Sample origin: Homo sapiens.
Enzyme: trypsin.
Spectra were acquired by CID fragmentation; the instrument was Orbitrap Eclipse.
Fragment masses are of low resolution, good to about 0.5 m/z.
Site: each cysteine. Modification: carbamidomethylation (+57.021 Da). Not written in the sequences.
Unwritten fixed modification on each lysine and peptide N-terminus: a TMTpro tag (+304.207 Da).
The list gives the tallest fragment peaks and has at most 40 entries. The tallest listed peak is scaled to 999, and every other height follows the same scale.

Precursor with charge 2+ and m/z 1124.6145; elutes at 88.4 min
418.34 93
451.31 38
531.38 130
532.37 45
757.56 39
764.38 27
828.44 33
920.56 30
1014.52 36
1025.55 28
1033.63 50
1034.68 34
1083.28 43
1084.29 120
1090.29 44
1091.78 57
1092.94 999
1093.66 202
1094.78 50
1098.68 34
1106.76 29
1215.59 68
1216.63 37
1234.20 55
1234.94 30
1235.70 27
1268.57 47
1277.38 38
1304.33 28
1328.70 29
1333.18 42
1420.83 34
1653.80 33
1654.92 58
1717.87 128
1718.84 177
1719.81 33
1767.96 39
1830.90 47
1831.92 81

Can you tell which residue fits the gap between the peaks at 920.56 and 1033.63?
That is a gap of 113.07, so it matches leucine or isoleucine (L/I) (residue mass 113.08).

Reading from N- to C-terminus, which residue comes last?
Lysine, i.e. K.

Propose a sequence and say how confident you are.
* ILPEYLSNWTM[Oxidation]EK | almost certain

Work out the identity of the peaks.
451.31: y1
828.44: y4
1014.52: y5
1215.59: y7
1328.70: y8
1717.87: y11
1830.90: y12
418.34: b1
531.38: b2
757.56: b4
920.56: b5
1033.63: b6
1420.83: b9
532.37: b2 M+1
1034.68: b6 M+1

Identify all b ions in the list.
b1, b2, b4, b5, b6 and b9.

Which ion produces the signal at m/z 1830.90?
It is y12 at m/z 1830.90: the last 12 residues (LPEYLSNWTMEK), charge 1+.